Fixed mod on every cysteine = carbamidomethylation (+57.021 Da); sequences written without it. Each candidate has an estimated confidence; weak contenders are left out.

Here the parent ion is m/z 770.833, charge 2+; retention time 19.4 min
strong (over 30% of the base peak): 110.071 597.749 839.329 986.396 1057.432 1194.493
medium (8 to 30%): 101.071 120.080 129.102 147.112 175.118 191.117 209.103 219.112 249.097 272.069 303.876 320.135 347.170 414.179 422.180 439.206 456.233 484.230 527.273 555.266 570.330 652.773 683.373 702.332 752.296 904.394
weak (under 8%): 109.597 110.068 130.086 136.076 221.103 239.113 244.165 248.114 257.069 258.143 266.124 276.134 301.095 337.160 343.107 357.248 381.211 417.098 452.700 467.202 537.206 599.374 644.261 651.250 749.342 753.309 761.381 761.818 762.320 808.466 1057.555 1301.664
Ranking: {"AFQHAFSTNDCSR": "99%"}
Mods: only the fixed ones; Formula: C64H93N21O22S; Protein match: F-box/SPRY domain-containing protein 1 (FBXO45, P0C2W1)
Matched peaks: {"imm Q": 101.071, "imm H": 110.071, "imm F": 120.080, "y_1": 175.118, "a_2": 191.117, "internal HA": 209.103, "b_2": 219.112, "internal QH": 266.124, "internal FQ": 276.134, "internal QHA": 337.160, "b_3": 347.170, "y_3": 422.180, "a_4": 456.233, "b_4-17": 467.202, "b_4": 484.230, "a_5": 527.273, "y_4": 537.206, "b_5": 555.266, "y_10^2": 597.749, "y_5": 651.250, "y_11-18^2": 652.773, "b_6": 702.332, "y_6": 752.296, "precursor-18^2": 761.818, "precursor-17^2": 762.320, "y_7": 839.329, "y_8": 986.396, "y_9": 1057.432, "y_10": 1194.493}

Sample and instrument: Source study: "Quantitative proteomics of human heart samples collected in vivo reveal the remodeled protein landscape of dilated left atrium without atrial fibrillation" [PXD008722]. The specimen is from Homo sapiens. Peptides were produced with trypsin as the protease. Instrument = Q Exactive; fragmentation = HCD.